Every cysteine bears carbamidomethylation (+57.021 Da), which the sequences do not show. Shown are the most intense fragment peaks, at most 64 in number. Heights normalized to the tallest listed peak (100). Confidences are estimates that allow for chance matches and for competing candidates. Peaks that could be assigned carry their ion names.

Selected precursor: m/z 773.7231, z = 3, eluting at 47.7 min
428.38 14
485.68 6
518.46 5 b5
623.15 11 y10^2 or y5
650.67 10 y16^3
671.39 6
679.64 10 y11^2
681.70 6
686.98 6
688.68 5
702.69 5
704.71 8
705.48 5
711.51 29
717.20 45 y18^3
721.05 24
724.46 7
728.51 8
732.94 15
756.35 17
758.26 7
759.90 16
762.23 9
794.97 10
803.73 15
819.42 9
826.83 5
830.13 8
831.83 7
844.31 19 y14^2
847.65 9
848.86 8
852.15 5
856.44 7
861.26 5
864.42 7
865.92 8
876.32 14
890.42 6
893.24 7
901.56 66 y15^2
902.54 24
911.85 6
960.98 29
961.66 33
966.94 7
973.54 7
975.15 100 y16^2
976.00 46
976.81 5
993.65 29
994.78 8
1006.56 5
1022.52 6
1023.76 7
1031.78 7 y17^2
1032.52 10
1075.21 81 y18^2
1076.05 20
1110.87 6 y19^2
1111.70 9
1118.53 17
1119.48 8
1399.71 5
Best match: VASLFDSNQICDKAFAYLTR [99%]
Modifications: only the fixed ones | Precursor error: +4.7 ppm | Cleavages seen: 7 of 19 | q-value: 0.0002 | From protein: RCG25289 (Epm2aip1, A6I3J2) | Taxon: Rattus norvegicus

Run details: The sample under study is from Rattus norvegicus. The sample: strain: Brown Norway; material: retina. Proteins were digested with trypsin. Run on LTQ Orbitrap Velos. Fragment masses are of low resolution, good to about 0.5 m/z.